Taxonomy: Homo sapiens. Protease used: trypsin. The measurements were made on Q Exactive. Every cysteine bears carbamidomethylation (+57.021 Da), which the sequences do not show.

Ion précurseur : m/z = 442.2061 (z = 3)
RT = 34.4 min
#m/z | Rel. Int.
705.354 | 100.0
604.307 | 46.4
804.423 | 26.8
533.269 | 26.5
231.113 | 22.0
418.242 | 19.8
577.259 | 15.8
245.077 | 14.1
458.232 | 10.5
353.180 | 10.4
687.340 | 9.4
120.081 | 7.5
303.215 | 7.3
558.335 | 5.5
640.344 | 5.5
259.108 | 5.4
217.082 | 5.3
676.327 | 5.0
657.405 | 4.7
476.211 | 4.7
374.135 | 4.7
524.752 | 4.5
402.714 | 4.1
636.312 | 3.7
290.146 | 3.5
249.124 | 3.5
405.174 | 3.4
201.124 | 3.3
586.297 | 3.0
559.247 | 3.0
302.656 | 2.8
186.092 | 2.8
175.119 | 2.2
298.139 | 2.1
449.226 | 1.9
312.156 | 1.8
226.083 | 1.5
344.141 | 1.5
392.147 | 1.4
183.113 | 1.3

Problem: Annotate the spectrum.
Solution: imm(F) 120.081; internal VT-18 183.113; internal VT 201.124; internal DE-28 217.082; internal DE 245.077; a2 249.124; b2-18 259.108; y5^2+ 302.656; y2 303.215; y6^2+ 353.180; b3-18 374.135; b3 392.147; y7^2+ 402.714; y3 418.242; y8-18^2+ 458.232; y9^2+ 524.752; y4 533.269; y5-18 586.297; y5 604.307; y6-18 687.340; y6 705.354; y7 804.423

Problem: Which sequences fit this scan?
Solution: EFDEVTADDRK [firm]

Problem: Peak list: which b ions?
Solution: b3.

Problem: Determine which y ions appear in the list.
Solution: y2, y3, y4, y5, y6, y7 and y9.